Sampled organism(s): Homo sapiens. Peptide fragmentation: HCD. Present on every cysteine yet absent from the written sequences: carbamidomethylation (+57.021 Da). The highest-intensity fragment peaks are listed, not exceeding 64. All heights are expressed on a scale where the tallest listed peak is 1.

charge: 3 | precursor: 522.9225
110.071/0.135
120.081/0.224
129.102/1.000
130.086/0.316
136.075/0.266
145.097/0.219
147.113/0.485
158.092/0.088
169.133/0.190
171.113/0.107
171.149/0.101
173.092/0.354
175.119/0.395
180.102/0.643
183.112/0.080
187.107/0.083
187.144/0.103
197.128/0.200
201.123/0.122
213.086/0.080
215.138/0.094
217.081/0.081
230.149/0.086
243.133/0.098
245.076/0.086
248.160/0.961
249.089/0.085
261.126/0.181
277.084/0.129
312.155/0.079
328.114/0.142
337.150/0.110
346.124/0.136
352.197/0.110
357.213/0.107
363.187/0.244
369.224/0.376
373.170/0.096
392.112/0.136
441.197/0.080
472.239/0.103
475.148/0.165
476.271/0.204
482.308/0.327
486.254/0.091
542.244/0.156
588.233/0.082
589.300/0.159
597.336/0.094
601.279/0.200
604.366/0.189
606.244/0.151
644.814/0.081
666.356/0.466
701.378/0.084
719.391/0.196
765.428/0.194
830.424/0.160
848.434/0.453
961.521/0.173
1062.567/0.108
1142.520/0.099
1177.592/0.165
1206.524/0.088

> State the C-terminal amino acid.
Residue: lysine (K).

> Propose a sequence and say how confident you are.
IM[+15.9949]EDTIEDKLDTK
ID confidence: firm

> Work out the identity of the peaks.
129.102: y1-H2O+, 130.086: y1-NH3+, 147.113: y1+, 173.092: y3-H2O++, 197.128: b2-CH4SO+, 230.149: y2-H2O+, 248.160: y2+, 261.126: b2+, 328.114: int. EDT-H2O, 346.124: int. EDT, 357.213: int. DKL, 363.187: y3+, 373.170: int. EDK, 392.112: int. M[+15.9949]ED, 441.197: b4-CH4SO+, 472.239: int. DKLD, 476.271: y4+, 486.254: int. IEDK, 542.244: b5-CH4SO+, 588.233: b5-H2O+, 589.300: y10++, 604.366: y5+, 606.244: b5+, 644.814: y11-H2O++, 701.378: y6-H2O+, 719.391: y6+, 830.424: y7-H2O+, 848.434: y7+, 961.521: y8+, 1062.567: y9+, 1177.592: y10+

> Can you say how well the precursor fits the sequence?
From the calculated m/z, 522.9238, an error of -2.4 ppm follows.

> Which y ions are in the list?
y1, y2, y3, y4, y5, y6, y7, y8, y9 and y10.

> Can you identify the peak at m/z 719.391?
The peak at m/z 719.391 is the ion y6+, which here means the last 6 residues (DKLDTK), charge 1+.